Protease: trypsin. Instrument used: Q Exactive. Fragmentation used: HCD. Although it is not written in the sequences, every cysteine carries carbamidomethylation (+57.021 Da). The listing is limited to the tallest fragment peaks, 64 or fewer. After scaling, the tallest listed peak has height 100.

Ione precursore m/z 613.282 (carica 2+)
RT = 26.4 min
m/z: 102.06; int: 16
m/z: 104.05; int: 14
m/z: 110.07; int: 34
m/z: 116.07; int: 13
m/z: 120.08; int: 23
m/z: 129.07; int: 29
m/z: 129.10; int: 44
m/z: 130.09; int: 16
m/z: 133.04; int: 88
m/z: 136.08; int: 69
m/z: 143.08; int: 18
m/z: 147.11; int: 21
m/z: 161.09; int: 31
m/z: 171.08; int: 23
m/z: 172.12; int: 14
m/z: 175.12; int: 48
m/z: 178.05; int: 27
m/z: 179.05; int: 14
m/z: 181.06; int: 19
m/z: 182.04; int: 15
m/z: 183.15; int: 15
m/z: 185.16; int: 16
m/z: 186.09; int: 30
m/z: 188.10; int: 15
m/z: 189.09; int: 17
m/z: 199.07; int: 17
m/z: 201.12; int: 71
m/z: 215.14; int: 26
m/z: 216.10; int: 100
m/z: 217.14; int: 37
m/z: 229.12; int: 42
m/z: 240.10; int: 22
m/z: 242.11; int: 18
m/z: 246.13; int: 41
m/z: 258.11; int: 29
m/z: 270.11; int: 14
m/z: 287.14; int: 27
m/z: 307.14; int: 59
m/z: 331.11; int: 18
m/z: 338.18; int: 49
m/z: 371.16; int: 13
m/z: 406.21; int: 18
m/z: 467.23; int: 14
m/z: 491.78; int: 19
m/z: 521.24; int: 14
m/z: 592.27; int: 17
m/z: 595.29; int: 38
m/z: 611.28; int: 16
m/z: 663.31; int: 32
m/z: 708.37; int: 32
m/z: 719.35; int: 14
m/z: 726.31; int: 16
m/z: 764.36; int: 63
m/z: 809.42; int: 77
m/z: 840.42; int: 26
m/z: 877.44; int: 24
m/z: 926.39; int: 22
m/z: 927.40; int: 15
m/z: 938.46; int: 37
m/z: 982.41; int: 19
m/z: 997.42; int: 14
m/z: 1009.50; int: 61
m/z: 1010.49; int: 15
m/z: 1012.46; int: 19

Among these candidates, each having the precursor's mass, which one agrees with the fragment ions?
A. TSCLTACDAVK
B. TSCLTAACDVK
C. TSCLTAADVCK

Best fit: C

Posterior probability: 99%
Peak labels: y1-H2O+ at 129.10, y1-NH3+ at 130.09, imm C(cam) at 133.04, y1+ at 147.11, a2+ at 161.09, b2-H2O+ at 171.08, b2+ at 189.09, y2+ at 307.14, b3-H2O+ at 331.11, y3+ at 406.21, y4+ at 521.24, y5+ at 592.27, y6+ at 663.31, y7+ at 764.36, y8+ at 877.44